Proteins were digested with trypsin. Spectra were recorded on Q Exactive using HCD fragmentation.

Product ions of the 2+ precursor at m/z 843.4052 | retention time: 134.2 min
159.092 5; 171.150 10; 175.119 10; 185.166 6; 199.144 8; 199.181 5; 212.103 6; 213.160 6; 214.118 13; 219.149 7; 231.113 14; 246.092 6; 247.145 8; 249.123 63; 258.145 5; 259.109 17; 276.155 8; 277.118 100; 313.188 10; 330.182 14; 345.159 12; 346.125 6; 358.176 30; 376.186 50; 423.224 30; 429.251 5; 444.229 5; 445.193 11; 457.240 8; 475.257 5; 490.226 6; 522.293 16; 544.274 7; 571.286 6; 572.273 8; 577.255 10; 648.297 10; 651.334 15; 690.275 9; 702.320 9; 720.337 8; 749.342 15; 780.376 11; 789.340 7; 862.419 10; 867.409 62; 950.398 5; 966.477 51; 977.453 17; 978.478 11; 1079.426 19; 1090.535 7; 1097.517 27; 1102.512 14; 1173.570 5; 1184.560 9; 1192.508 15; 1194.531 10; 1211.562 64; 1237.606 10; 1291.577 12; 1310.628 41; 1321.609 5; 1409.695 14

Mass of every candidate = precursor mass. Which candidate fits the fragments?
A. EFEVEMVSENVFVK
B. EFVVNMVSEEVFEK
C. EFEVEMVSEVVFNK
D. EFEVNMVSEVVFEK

Candidate B. Totals of matched b and y ions: 2 for A, 15 for B, 2 for C and 5 for D.

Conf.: 99%
Ions assigned: 171.150 -> VV-28 internal, 199.144 -> VV internal, 214.118 -> VN internal, 219.149 -> FV-28 internal, 246.092 -> NM internal, 247.145 -> FV internal, 249.123 -> a2, 258.145 -> y2-18, 259.109 -> b2-18, 276.155 -> y2, 277.118 -> b2, 313.188 -> VVN internal, 345.159 -> VNM internal, 346.125 -> SEE internal, 358.176 -> b3-18, 376.186 -> b3, 423.224 -> y3, 444.229 -> VVNM internal, 445.193 -> VSEE internal, 457.240 -> b4-18, 475.257 -> b4, 522.293 -> y4, 571.286 -> b5-18, 572.273 -> b5-17, 651.334 -> y5, 720.337 -> b6, 780.376 -> y6, 867.409 -> y7, 966.477 -> y8, 1097.517 -> y9, 1194.531 -> y10-17, 1211.562 -> y10, 1310.628 -> y11, 1409.695 -> y12